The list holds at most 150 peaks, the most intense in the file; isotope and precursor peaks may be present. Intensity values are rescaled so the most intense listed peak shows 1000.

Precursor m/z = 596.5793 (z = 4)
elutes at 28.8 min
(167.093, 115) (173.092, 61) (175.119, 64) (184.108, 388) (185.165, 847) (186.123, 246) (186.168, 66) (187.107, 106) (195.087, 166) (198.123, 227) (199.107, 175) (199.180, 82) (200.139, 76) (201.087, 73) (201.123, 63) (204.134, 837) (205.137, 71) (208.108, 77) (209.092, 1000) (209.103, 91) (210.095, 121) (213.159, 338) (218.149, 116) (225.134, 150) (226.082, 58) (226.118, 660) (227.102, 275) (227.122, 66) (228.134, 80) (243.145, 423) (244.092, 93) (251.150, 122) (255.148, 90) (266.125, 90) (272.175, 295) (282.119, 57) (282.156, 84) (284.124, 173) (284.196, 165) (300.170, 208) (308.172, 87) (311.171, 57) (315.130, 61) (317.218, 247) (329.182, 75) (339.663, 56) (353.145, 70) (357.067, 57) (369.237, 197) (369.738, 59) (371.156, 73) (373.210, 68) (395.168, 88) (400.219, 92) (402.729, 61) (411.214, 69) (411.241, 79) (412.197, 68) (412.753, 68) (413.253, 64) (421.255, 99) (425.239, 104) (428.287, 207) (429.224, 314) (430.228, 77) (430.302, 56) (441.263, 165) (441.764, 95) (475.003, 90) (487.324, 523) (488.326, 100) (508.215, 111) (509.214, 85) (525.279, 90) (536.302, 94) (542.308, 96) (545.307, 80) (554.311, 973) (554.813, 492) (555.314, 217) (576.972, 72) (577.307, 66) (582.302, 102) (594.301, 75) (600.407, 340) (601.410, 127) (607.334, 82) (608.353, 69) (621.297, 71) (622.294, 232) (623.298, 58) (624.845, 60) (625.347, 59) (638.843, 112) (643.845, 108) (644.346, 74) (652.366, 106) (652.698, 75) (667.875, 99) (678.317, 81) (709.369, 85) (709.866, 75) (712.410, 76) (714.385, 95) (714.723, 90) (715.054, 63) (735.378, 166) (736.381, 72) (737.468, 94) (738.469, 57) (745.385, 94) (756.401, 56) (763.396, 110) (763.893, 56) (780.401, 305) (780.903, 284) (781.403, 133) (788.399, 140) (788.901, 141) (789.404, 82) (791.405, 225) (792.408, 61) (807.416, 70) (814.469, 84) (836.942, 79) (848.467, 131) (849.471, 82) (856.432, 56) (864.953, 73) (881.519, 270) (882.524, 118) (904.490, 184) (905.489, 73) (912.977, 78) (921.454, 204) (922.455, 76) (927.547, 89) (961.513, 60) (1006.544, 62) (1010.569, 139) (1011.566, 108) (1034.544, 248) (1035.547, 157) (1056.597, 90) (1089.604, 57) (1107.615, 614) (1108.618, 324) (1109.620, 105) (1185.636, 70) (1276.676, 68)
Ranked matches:
  NKWLIGHAEGGLPEGSHIGLIGK - confident
Elemental formula: C108H171N31O30
Precursor mass error: +3.1 ppm
Intensity explained: 66%
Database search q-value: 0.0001
Source protein: DUF4867 domain-containing protein (RIL182_01264, C7GDQ8)
Position in protein: 178-200
Species: Roseburia intestinalis
Neutral mass: 2382.288 Da
Fragment assignments:
- 209.09: int. PE-18
- 554.31: y11^2+
- 204.13: y2
- 226.12: b2-17
- 1107.62: y11
- 487.32: y5
- 554.81: y11^2+ iso1
- 243.15: b2
- 600.41: y6
- 1108.62: y11 iso1
- 429.22: b3
- 780.40: b15^2+
- 272.18: int. WL-28
- 780.90: b15^2+ iso1
- 227.10: int. PE
- 881.52: y9
- 317.22: y3
- 186.12: y2-18
- 555.31: y11^2+ iso2
- 300.17: int. WL
- 369.24: y7^2+
- 199.11: int. PE-28
- 284.12: int. PEG
- 195.09: int. GH
- 441.26: y9^2+
- 284.20: int. LIG
- 225.13: b2-18
- 1010.57: y10
- 781.40: b15^2+ iso2
- 601.41: y6 iso1
- 251.15: int. HI
- 210.10: int. PE-18 iso1
- 882.52: y9 iso1
- 167.09: int. GH-28
- 638.84: b12^2+
- 508.22: int. PEGSH
- 1011.57: y10 iso1
- 187.11: y2-17
- 652.37: y20^3+
- 1109.62: y11 iso2
- 425.24: b7^2+
- 582.30: b11^2+
- 488.33: y5 iso1
- 421.26: int. LIGH
- 667.88: y14^2+
- 542.31: b4
- 441.76: y9^2+ iso1
- 714.39: y21^3+
- 737.47: y7
- 244.09: int. EGG
- 209.10: int. HA
- 714.72: y21^3+ iso1
- 525.28: b9^2+
- 266.13: int. GHA
- 395.17: int. GHAE
- 308.17: int. IGH
- 545.31: y11-18^2+
- 228.13: int. GGL
- 912.98: y19-17^2+
- 430.23: b3 iso1
- 712.41: b6
- 652.70: y20^3+ iso1
- 864.95: y18^2+
- 201.09: int. AE
- 371.16: int. PEGS
- 576.97: y18^3+
- 621.30: int. PEGSHI
- 205.14: y2 iso1
- 411.21: b3-18
- 1276.68: b12
- 412.20: b3-17
- 412.75: y8^2+
- 577.31: y18^3+ iso1
- 227.12: b2-17 iso1
- 413.25: int. WLI
- 715.05: y21^3+ iso2
- 315.13: int. AEGG
- 173.09: int. AE-28
- 369.74: y7^2+ iso1
- 226.08: int. EGG-18
- 738.47: y7 iso1
- 282.12: int. GSH
- 1089.60: y11-18
- 430.30: y4

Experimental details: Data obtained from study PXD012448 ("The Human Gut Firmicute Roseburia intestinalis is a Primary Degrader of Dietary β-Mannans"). Species: Roseburia intestinalis L1-82. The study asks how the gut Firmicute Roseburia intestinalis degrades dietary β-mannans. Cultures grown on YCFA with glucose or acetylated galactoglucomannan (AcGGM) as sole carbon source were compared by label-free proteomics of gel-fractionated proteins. Mid-exponential cultures; bead-beating lysis, TCA precipitation, SDS-PAGE cut into five slices, in-gel tryptic digestion, C18 ZipTip desalting; nanoLC-MS/MS on Q Exactive; MaxQuant label-free quantification. Recorded for this sample: strain: L1-82; genome: PRJNA30005; medium: YCFA with 0.5% glucose; time: mid-exponential phase. Protein cleavage by trypsin. Tandem mass spectra were obtained on Q Exactive by means of HCD fragmentation.